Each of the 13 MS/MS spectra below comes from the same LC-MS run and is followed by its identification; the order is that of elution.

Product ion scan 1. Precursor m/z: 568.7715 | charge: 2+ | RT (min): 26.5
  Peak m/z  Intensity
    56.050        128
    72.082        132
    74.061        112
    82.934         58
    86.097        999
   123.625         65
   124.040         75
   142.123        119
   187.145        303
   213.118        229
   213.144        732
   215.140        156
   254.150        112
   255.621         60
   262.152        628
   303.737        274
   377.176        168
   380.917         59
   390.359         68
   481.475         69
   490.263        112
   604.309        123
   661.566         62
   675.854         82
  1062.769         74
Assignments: T immonium at 74.061, L/I immonium at 86.097, a2 at 187.145, b2 at 215.140, b3-H2O at 254.150, y2 at 262.152, y3 at 377.176, y4 at 490.263, y5 at 604.309
Call: ITGM[+15.9949]NNIDSR
ID confidence: 99%
Lower-ranked matches: none

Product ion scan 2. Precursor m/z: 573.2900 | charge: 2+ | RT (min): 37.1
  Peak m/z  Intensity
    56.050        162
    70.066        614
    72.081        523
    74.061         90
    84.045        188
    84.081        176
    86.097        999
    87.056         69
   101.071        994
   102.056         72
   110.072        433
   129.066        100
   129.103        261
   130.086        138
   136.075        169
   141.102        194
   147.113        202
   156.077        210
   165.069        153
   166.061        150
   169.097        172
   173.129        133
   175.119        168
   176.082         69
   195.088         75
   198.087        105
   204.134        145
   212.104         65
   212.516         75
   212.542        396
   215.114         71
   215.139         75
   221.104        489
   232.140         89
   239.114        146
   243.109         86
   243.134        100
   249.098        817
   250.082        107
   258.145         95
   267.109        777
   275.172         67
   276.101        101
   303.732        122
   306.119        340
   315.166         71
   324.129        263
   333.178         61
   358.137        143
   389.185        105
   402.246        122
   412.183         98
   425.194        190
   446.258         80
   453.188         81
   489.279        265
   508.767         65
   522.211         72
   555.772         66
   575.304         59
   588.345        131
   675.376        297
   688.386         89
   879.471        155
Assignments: V immonium at 72.081, E-H2O immonium at 84.045, L/I immonium at 86.097, a1 at 102.056, H immonium at 110.072, y1 at 175.119, int(HG) at 195.088, y2-NH3 at 215.114, y2 at 232.140, a2 at 239.114, b2-H2O at 249.098, int(SGL) at 258.145, b2 at 267.109, b3-H2O at 306.119, int(SGLG) at 315.166, b3 at 324.129, y4 at 402.246, b4-H2O at 453.188, y5 at 489.279, y10^2+ at 508.767, y6 at 588.345, y7 at 675.376, y9 at 879.471
Call: EHGFSVSGLGR
ID confidence: 99%
Lower-ranked matches: none

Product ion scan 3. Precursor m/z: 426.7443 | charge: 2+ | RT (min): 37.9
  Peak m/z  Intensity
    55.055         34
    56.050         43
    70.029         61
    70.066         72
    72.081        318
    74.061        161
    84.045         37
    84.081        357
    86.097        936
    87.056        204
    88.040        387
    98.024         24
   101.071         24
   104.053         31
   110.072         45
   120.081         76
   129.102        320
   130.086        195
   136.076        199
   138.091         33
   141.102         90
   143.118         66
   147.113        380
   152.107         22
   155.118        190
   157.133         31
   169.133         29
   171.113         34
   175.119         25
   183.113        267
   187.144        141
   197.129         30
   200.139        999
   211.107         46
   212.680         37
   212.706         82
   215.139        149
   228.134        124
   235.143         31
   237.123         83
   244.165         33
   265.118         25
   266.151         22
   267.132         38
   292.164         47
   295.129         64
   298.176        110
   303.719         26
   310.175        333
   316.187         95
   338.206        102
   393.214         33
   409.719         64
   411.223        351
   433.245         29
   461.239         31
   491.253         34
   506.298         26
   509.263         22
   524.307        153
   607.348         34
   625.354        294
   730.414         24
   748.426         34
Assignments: T immonium at 74.061, K-NH3 immonium at 84.081, L/I immonium at 86.097, a1 at 87.056, y1-H2O at 129.102, y1-NH3 at 130.086, Y immonium at 136.076, y1 at 147.113, int(LT-CO) at 187.144, int(LT-H2O) at 197.129, a2 at 200.139, b2-NH3 at 211.107, int(LT) at 215.139, b2 at 228.134, int(TY-CO) at 237.123, int(TY) at 265.118, y2-H2O at 292.164, int(TLT-H2O) at 298.176, y2 at 310.175, int(TLT) at 316.187, y3-H2O at 393.214, y3 at 411.223, y4-H2O at 506.298, y4 at 524.307, y5-H2O at 607.348, y5 at 625.354
Call: NLTLTYK
ID confidence: 99%
Lower-ranked matches: none

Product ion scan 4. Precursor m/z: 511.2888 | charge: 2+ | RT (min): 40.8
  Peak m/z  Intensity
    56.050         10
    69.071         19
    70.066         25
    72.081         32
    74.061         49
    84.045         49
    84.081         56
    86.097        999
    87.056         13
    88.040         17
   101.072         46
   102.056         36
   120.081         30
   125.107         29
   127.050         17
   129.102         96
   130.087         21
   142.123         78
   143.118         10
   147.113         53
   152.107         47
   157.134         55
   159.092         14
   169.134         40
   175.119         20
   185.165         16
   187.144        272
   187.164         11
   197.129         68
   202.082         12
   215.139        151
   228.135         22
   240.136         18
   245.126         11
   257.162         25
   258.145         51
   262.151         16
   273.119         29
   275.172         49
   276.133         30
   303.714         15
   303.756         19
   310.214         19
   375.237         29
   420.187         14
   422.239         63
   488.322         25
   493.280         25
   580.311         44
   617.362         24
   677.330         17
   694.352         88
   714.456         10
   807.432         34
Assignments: T immonium at 74.061, Q-NH3 immonium at 84.045, K-NH3 immonium at 84.081, L/I immonium at 86.097, N immonium at 87.056, Q immonium at 101.072, F immonium at 120.081, y1-H2O at 129.102, y1-NH3 at 130.087, y1 at 147.113, a2 at 187.144, b2-H2O at 197.129, int(NS) at 202.082, b2 at 215.139, int(IN) at 228.135, y2-H2O at 257.162, y2-NH3 at 258.145, int(NSA) at 273.119, y2 at 275.172, int(FQ) at 276.133, b3-H2O at 310.214, int(NSAF) at 420.187, y3 at 422.239, y4 at 493.280, y5 at 580.311, y6-NH3 at 677.330, y6 at 694.352, y7 at 807.432
Call: LTINSAFQK
ID confidence: 99%
Lower-ranked matches: none

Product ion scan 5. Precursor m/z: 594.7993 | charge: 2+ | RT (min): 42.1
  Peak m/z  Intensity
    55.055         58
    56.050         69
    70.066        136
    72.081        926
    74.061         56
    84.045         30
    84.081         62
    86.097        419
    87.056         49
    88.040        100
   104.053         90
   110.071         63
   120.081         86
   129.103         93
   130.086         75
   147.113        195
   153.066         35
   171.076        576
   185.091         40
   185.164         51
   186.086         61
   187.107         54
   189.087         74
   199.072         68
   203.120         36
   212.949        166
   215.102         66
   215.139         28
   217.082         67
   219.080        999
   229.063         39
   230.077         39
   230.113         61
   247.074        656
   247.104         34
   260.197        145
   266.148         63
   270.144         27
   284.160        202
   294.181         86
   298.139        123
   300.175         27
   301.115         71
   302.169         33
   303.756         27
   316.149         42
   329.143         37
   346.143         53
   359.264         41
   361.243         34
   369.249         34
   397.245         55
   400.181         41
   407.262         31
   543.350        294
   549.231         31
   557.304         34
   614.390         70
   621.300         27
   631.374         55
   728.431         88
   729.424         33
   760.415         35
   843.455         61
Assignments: P immonium at 70.066, V immonium at 72.081, K-NH3 immonium at 84.081, L/I immonium at 86.097, N immonium at 87.056, a1 at 88.040, M immonium at 104.053, y1-H2O at 129.103, y1-NH3 at 130.086, y1 at 147.113, int(PS) at 185.091, int(NA) at 186.086, int(SV) at 187.107, int(VD) at 215.102, a2 at 219.080, b2-H2O at 229.063, int(DN) at 230.077, b2 at 247.074, y2 at 260.197, int(PSV-H2O) at 266.148, int(PSV) at 284.160, int(DNA) at 301.115, int(VDN) at 329.143, b3 at 346.143, y3 at 359.264, int(PSVI) at 397.245, int(VDNA) at 400.181, y5 at 543.350, y6 at 614.390, y7 at 728.431, y8 at 843.455
Call: DMVDNAPSVIK
ID confidence: 99%
Lower-ranked matches: none
Probably mixed in: DTVIEGNVTLK/2 at m/z 594.83, with b2 at 217.082, b3 at 316.149, y3 at 361.243, y6 at 631.374, y7 at 760.415

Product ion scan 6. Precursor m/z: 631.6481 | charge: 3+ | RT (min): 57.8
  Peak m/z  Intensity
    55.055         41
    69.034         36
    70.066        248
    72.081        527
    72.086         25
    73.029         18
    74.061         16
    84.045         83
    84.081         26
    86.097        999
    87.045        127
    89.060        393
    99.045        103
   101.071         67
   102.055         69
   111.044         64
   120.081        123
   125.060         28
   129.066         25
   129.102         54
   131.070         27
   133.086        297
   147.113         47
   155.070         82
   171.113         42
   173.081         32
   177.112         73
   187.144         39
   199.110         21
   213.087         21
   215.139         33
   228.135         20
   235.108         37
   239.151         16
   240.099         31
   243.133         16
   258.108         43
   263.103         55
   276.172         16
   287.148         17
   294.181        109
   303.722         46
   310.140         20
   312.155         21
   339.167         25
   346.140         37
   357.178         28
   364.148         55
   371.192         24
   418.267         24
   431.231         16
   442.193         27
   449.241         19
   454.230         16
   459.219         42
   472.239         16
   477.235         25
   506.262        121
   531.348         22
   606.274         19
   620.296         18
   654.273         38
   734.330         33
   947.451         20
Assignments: P immonium at 70.066, V immonium at 72.081, y1^2+ at 74.061, E-H2O immonium at 84.045, K-NH3 immonium at 84.081, L/I immonium at 86.097, Q immonium at 101.071, E immonium at 102.055, F immonium at 120.081, y1-H2O at 129.102, y1 at 147.113, int(PT-CO) at 171.113, int(TI-CO) at 187.144, int(PT) at 199.110, int(PD) at 213.087, int(TI) at 215.139, int(QV) at 228.135, a2 at 235.108, int(EQ-H2O) at 240.099, int(IE) at 243.133, int(EQ) at 258.108, b2 at 263.103, y2-H2O at 276.172, y2 at 294.181, int(EQV-H2O) at 339.167, b3-H2O at 346.140, int(EQV) at 357.178, b3 at 364.148, int(IEQ) at 371.192, int(PTEN) at 442.193, a4 at 449.241, b4-H2O at 459.219, int(TIEQ) at 472.239, b4 at 477.235, y4 at 506.262, b5 at 606.274, y5 at 620.296, int(PTENPD) at 654.273, b6 at 734.330, y8 at 947.451
Call: FDTIEQVLPTENPDFK
ID confidence: 99%
Lower-ranked matches: none

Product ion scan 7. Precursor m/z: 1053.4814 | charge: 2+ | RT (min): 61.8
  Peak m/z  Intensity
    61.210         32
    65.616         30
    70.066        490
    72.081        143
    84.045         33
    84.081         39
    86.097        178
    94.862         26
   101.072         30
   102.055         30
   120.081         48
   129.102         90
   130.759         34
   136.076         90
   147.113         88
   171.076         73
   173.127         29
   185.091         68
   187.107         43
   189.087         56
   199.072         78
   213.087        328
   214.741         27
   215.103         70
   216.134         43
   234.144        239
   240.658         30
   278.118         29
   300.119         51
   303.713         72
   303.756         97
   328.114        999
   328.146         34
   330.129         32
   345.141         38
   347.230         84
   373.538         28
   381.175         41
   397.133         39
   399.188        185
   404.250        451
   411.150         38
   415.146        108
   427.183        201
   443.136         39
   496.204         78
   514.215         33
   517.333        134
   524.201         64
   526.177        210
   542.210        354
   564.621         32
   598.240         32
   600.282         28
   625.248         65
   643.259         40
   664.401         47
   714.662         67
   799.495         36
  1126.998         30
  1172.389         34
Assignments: P immonium at 70.066, V immonium at 72.081, E-H2O immonium at 84.045, K-NH3 immonium at 84.081, L/I immonium at 86.097, a1 at 102.055, F immonium at 120.081, y1-H2O at 129.102, Y immonium at 136.076, y1 at 147.113, int(SP) at 185.091, int(DV-CO) at 187.107, a2 at 189.087, b2-H2O at 199.072, int(PD) at 213.087, int(DV) at 215.103, y2-H2O at 216.134, y2 at 234.144, int(SPD) at 300.119, int(PDD) at 328.114, int(DDV) at 330.129, y3 at 347.230, y4 at 404.250, b4-H2O at 411.150, int(SPDD) at 415.146, int(PDDV) at 427.183, y5 at 517.333, b5-H2O at 526.177, int(PDDVD) at 542.210, b6-H2O at 625.248, b6 at 643.259, y6 at 664.401
Call: ESPDDVDVYDGYSFIGLSK
ID confidence: 90%
Lower-ranked matches: none

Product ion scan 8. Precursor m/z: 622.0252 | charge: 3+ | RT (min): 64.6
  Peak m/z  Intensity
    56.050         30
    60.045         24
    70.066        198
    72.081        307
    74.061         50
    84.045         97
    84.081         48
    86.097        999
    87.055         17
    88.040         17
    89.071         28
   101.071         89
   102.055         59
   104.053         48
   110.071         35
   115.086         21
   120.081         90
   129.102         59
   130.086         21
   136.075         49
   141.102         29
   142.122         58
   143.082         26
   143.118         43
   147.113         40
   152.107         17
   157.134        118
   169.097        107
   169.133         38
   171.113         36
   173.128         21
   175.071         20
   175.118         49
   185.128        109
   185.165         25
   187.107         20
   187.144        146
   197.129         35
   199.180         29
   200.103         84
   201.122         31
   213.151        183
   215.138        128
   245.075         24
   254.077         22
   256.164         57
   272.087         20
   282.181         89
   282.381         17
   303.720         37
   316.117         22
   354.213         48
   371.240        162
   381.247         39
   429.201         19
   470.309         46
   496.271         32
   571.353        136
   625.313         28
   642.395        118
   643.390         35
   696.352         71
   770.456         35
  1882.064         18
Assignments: P immonium at 70.066, V immonium at 72.081, T immonium at 74.061, E-H2O immonium at 84.045, L/I immonium at 86.097, D immonium at 88.040, Q immonium at 101.071, E immonium at 102.055, int(PA-CO) at 141.102, int(AL-CO) at 157.134, int(PA) at 169.097, int(TV-CO) at 173.128, y1 at 175.118, int(AL) at 185.128, a2 at 187.144, b2-H2O at 197.129, int(AQ) at 200.103, int(TV) at 201.122, b2 at 215.138, int(DE) at 245.075, int(ALA) at 256.164, int(PAL) at 282.181, int(DEA) at 316.117, y3-NH3 at 354.213, y3 at 371.240, int(PALV) at 381.247, int(DEAL) at 429.201, y4 at 470.309, y5 at 571.353, y6 at 642.395, y7 at 770.456
Call: LTPALVDEALAQATVPVR
ID confidence: 90%
Lower-ranked matches: none

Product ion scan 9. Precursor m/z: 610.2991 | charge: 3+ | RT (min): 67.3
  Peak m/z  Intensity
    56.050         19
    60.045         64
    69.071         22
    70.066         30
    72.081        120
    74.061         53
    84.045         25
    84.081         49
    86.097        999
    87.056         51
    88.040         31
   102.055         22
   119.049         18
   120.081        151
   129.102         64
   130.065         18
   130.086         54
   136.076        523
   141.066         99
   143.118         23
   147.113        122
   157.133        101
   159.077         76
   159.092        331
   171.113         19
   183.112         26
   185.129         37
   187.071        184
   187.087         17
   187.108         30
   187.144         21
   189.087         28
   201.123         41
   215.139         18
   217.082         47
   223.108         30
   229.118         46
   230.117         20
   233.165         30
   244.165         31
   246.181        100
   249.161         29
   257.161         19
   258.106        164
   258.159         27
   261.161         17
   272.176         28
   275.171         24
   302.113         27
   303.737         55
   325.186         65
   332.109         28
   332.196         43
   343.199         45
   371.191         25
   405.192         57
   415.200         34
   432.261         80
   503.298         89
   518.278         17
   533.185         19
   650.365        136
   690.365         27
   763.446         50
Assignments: S immonium at 60.045, V immonium at 72.081, y1^2+ at 74.061, K-NH3 immonium at 84.081, L/I immonium at 86.097, N immonium at 87.056, D immonium at 88.040, F immonium at 120.081, y1-H2O at 129.102, y1-NH3 at 130.086, Y immonium at 136.076, y1 at 147.113, int(AI-CO) at 157.133, a2 at 159.077, W immonium at 159.092, int(AI) at 185.129, b2 at 187.071, int(IT-CO) at 187.144, int(TD-CO) at 189.087, int(IT) at 215.139, int(TD) at 217.082, a3 at 230.117, int(LF-CO) at 233.165, y2 at 246.181, b3 at 258.106, int(LF) at 261.161, int(TDD) at 332.109, int(LFA) at 332.196, a4 at 343.199, b4 at 371.191, int(FAW) at 405.192, y3 at 432.261, y4 at 503.298, int(LFAW) at 518.278, y5 at 650.365, y6 at 763.446
Call: ADAITDDNSYLFAWVK
ID confidence: 99%
Lower-ranked matches: none

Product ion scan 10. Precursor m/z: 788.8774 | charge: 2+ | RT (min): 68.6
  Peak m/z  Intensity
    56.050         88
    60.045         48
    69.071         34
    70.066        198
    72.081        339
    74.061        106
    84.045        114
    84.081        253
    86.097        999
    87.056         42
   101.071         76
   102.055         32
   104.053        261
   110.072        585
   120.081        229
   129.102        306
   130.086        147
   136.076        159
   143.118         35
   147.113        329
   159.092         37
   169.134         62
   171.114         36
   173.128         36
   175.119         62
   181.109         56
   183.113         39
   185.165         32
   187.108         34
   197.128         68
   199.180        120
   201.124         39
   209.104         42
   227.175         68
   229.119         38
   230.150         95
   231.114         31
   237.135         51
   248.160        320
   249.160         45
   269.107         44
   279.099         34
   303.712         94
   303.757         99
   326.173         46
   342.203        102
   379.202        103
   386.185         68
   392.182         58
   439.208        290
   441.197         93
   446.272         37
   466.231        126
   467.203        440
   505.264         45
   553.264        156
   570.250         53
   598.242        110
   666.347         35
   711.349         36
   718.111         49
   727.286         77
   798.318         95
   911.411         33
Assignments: S immonium at 60.045, T immonium at 74.061, a1 at 84.045, K-NH3 immonium at 84.081, L/I immonium at 86.097, Q immonium at 101.071, E immonium at 102.055, M immonium at 104.053, H immonium at 110.072, F immonium at 120.081, y1-H2O at 129.102, y1-NH3 at 130.086, y1 at 147.113, int(IS-CO) at 173.128, int(AH-CO) at 181.109, int(IS-H2O) at 183.113, int(II-CO) at 199.180, int(IS) at 201.124, int(AH) at 209.104, int(II) at 227.175, y2-H2O at 230.150, a2 at 231.114, y2 at 248.160, int(HM) at 269.107, y3 at 379.202, a4 at 439.208, y4 at 466.231, b4 at 467.203, y5 at 553.264, a5 at 570.250, b5 at 598.242, y6 at 666.347, b6 at 727.286, b7 at 798.318, b8 at 911.411
Call: [-17.0265]-QFAHMEAIISSMTK
ID confidence: 99%
Lower-ranked matches: none

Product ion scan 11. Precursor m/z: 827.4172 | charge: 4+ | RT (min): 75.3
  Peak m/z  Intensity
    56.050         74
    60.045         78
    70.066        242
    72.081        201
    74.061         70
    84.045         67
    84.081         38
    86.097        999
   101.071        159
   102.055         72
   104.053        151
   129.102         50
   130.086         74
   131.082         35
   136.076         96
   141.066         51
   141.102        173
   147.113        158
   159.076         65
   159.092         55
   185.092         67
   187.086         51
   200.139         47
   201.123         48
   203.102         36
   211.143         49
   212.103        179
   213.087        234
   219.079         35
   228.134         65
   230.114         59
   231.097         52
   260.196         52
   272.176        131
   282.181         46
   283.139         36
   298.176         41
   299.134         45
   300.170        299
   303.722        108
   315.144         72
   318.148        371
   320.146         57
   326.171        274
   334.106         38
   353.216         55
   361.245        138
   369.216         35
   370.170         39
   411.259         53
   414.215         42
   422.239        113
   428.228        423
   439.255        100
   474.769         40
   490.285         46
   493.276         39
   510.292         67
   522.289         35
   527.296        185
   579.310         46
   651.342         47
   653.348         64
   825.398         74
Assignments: S immonium at 60.045, P immonium at 70.066, V immonium at 72.081, y1^2+ at 74.061, E-H2O immonium at 84.045, K-NH3 immonium at 84.081, L/I immonium at 86.097, Q immonium at 101.071, E immonium at 102.055, M immonium at 104.053, y1-H2O at 129.102, y1-NH3 at 130.086, int(AS-CO) at 131.082, Y immonium at 136.076, int(AS-H2O) at 141.066, y1 at 147.113, int(AS) at 159.076, W immonium at 159.092, int(PD-CO) at 185.092, int(QV-CO) at 200.139, int(TT) at 203.102, int(PL) at 211.143, int(AAS-H2O) at 212.103, int(PD) at 213.087, int(SM) at 219.079, int(QV) at 228.134, int(AAS) at 230.114, int(TE) at 231.097, y2 at 260.196, a2 at 272.176, int(PLA) at 282.181, b2 at 300.170, int(WQ) at 315.144, int(PDL) at 326.171, int(SMD) at 334.106, int(PLAA) at 353.216, y3 at 361.245, int(WQV) at 414.215, b3 at 428.228, int(PDLL) at 439.255, y4 at 490.285, b4 at 527.296, y5 at 653.348, y7 at 825.398
Call: IWQVPLAASAASAPDLLTTESMDLGDYETLK
ID confidence: 90%
Lower-ranked matches: none

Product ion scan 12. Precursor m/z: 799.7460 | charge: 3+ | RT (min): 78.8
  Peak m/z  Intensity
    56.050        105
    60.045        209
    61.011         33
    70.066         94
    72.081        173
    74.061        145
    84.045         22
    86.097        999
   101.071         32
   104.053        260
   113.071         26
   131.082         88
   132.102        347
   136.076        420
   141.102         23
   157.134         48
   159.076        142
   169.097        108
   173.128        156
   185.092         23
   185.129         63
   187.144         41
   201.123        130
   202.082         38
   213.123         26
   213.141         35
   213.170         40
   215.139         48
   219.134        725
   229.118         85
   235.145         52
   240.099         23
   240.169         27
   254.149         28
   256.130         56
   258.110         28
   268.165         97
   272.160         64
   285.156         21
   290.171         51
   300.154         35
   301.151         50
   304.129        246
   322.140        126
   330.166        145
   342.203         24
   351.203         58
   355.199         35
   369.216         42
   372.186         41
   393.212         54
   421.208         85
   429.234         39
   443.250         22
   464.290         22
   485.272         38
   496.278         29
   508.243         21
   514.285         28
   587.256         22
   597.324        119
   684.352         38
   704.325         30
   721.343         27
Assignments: S immonium at 60.045, P immonium at 70.066, V immonium at 72.081, T immonium at 74.061, L/I immonium at 86.097, M immonium at 104.053, a2 at 131.082, y1 at 132.102, Y immonium at 136.076, int(PA-CO) at 141.102, int(AL-CO) at 157.134, b2 at 159.076, int(PA) at 169.097, int(SP) at 185.092, int(AL) at 185.129, int(TL-CO) at 187.144, y2-H2O at 201.123, int(SN) at 202.082, int(TL) at 215.139, y2 at 219.134, int(LD) at 229.118, int(SPA) at 256.130, int(PAV) at 268.165, y3-H2O at 272.160, int(NVA) at 285.156, y3 at 290.171, int(DLA) at 300.154, int(VSN) at 301.151, b3-H2O at 304.129, b3 at 322.140, int(TLD) at 330.166, int(LDL) at 342.203, int(SPAV) at 355.199, int(PAVT) at 369.216, int(SNVA) at 372.186, a4 at 393.212, b4 at 421.208, int(VTLD) at 429.234, int(TLDL) at 443.250, b5 at 508.243, int(PAVTLD) at 597.324, b7-NH3 at 704.325
Call: GTYVSNVALSSTMSPAVTLDLASL
ID confidence: 90%
Lower-ranked matches: none

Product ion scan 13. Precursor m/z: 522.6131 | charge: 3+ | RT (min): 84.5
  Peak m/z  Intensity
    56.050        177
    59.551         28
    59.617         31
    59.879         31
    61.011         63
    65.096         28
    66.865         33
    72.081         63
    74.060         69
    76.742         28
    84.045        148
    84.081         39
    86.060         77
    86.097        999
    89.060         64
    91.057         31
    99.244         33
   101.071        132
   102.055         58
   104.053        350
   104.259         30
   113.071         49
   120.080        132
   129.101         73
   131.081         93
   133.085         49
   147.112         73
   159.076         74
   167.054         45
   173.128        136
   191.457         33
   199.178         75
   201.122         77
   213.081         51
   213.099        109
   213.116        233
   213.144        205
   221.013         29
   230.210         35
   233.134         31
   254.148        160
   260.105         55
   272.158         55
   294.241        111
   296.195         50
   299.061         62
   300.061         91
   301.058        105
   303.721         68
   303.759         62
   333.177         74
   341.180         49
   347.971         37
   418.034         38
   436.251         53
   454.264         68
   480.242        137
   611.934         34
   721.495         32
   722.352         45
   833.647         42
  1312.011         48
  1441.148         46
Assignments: y1^2+ at 74.060, E-H2O immonium at 84.045, K-NH3 immonium at 84.081, L/I immonium at 86.097, Q immonium at 101.071, E immonium at 102.055, M immonium at 104.053, F immonium at 120.080, y1-H2O at 129.101, a2 at 131.081, y1 at 147.112, b2 at 159.076, int(LS-CO) at 173.128, int(LS) at 201.122, b3-H2O at 254.148, int(MQ) at 260.105, b3 at 272.158, y3 at 333.177, b5-H2O at 454.264, y4 at 480.242
Call: GTLLSIMQELFGEK
ID confidence: 90%
Lower-ranked matches: none

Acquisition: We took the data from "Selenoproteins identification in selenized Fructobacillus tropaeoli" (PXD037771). The sample was taken from Fructobacillus tropaeoli. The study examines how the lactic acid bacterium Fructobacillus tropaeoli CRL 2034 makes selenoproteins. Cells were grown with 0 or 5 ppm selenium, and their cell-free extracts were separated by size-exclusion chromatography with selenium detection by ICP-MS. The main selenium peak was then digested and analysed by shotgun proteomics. Cell-free extract separated by SEC (Superdex 200) with ICP-MS detection of Se; main peak collected, reduced (DTT), alkylated (iodoacetamide), trypsin digested on filter; nanoLC C18 90 min gradient, Q Exactive HF MS/MS. The protein sample was treated with trypsin for digestion. Tandem mass spectra were obtained on Q Exactive HF by means of HCD fragmentation.